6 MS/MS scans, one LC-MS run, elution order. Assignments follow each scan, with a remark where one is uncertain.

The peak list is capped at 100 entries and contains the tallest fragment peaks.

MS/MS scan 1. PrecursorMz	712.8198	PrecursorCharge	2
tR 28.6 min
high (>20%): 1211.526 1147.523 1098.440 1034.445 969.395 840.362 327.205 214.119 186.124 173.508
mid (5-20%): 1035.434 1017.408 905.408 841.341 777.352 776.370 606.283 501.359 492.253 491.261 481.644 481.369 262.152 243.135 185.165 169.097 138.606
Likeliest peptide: NVIEQ[Deamidated]SM[Oxidation]N[Deamidated]TQSR
Estimated confidence: favoured
Other candidates: NVIEQ[Deamidated]SM[Oxidation]NTQ[Deamidated]SR (outside chance); NVIEQSM[Oxidation]N[Deamidated]TQ[Deamidated]SR (outside chance)
Too few site-determining ions to place the modification firmly.
Peak identities, assuming the first:
m/z 186.124: a2+
m/z 214.119: b2+
m/z 243.135: int(IE)
m/z 262.152: y2+
m/z 327.205: b3+
m/z 491.261: y4+
m/z 606.283: y5+
m/z 840.362: y7+
m/z 969.395: y8+
m/z 1034.445: y9-CH4SO+
m/z 1035.434: b9+
m/z 1098.440: y9+
m/z 1147.523: y10-CH4SO+
m/z 1211.526: y10+

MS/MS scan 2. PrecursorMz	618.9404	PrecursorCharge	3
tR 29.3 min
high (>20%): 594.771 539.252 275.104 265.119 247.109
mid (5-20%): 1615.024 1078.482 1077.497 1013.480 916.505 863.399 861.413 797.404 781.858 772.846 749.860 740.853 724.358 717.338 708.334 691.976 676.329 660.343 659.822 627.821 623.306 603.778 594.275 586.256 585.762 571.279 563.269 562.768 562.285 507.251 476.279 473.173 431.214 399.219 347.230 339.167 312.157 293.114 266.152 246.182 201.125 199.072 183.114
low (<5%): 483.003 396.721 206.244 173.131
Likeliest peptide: EYES[Formyl]IQSEHTM[Oxidation]ETVK
Estimated confidence: probable
Peak identities:
m/z 183.114: int(TV-H2O)
m/z 201.125: int(TV)
m/z 246.182: y2+
m/z 265.119: a2+
m/z 275.104: b2-H2O+
m/z 293.114: b2+
m/z 312.157: y5++
m/z 347.230: y3+
m/z 431.214: y7++
m/z 476.279: y4+
m/z 507.251: y9-CH4SO++
m/z 539.252: y9++
m/z 594.275: y10-H2O++
m/z 594.771: y10-NH3++
m/z 623.306: y5+
m/z 627.821: y11-CH4SO++
m/z 659.822: y11++
m/z 708.334: y12-H2O++
m/z 717.338: y12++
m/z 724.358: y6+
m/z 749.860: y13-CH4SO++
m/z 772.846: y13-H2O++
m/z 781.858: y13++
m/z 861.413: y7+
m/z 863.399: y14++
m/z 1077.497: y9+

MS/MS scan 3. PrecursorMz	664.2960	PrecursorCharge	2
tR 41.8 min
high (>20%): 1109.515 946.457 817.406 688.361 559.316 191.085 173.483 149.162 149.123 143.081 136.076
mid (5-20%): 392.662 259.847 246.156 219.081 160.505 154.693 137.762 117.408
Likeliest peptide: SMYEQ[Deamidated]ELAEAR
Estimated confidence: secure
Peak identities:
m/z 136.076: immonium Y
m/z 191.085: a2+
m/z 219.081: b2+
m/z 246.156: y2+
m/z 559.316: y5+
m/z 688.361: y6+
m/z 817.406: y7+
m/z 946.457: y8+
m/z 1109.515: y9+

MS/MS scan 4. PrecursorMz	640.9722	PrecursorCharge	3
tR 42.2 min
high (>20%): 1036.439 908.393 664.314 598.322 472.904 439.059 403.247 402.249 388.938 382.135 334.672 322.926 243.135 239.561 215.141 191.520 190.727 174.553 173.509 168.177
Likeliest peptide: LEIQNSSIQEDM[Oxidation]N[Deamidated]NLR
Estimated confidence: probable
Peak identities:
m/z 215.141: a2+
m/z 243.135: b2+
m/z 402.249: y3+
m/z 598.322: b5+
m/z 664.314: y5+
m/z 908.393: y7+
m/z 1036.439: y8+

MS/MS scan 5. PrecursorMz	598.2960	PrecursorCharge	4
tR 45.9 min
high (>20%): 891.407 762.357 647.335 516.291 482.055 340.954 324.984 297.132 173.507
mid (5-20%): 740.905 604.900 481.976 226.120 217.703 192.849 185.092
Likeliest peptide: DKNKLEIQN[Deamidated]SSIQEDMNNLR
Estimated confidence: outside chance
Other candidates: DKN[Deamidated]KLEIQNSSIQEDMNNLR (outside chance); DKNKLEIQ[Deamidated]NSSIQEDMNNLR (outside chance)
Peak identities, assuming the first:
m/z 226.120: b2-H2O+
m/z 516.291: y4+
m/z 647.335: y5+
m/z 762.357: y6+
m/z 891.407: y7+

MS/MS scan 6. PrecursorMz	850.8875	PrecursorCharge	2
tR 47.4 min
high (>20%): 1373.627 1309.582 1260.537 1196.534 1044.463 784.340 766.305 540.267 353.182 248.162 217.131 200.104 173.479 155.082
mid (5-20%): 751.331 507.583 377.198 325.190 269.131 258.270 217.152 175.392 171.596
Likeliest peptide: GAAQLSEM[Oxidation]IS[Formyl]EYETK
Estimated confidence: probable
Peak identities:
m/z 200.104: b3+
m/z 248.162: y2+
m/z 540.267: y4+
m/z 784.340: y6+
m/z 1044.463: y8+
m/z 1196.534: y10-CH4SO+
m/z 1260.537: y10+
m/z 1373.627: y11+

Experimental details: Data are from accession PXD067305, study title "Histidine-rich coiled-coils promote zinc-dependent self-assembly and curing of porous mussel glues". Material from Mytilus edulis was analysed. Enzyme used for proteolysis: trypsin. Spectrometer: Orbitrap Fusion.